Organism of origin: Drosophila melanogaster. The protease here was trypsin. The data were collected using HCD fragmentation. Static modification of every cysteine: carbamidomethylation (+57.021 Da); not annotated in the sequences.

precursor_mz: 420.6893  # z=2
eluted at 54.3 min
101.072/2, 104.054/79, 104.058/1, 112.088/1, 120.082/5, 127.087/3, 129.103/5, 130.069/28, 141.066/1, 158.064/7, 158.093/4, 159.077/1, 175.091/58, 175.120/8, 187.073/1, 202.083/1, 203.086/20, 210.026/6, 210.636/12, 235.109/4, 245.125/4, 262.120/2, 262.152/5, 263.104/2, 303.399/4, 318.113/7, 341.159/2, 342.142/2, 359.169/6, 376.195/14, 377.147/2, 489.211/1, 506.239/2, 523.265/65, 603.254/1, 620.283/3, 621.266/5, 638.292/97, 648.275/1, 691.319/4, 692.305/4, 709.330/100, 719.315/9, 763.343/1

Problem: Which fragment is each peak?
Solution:
709.330,y6
638.292,y5
104.054,imm(M)
523.265,y4
175.091,a2
203.086,b2
376.195,y3
175.120,y1
318.113,b3
359.169,y3-NH3
262.152,y2
621.266,y5-NH3
120.082,imm(F)
235.109,int. DF-CO
691.319,y6-H2O
158.093,y1-NH3
245.125,y2-NH3
692.305,y6-NH3
620.283,y5-H2O
262.120,int. FN
263.104,int. DF
506.239,y4-NH3
377.147,int. DFN
187.073,int. AD
112.088,imm(R-NH3)
159.077,int. AD-CO
202.083,int. NS

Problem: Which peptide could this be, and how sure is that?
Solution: MADFNSR
Assignment confidence: 99%

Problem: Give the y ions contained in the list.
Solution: y1, y2, y3, y4, y5 and y6.

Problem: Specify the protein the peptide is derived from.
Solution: FI03684p (CG10512-RA, B5RIN9), residues 439 to 445 (not unique: other genes encoding it, 2).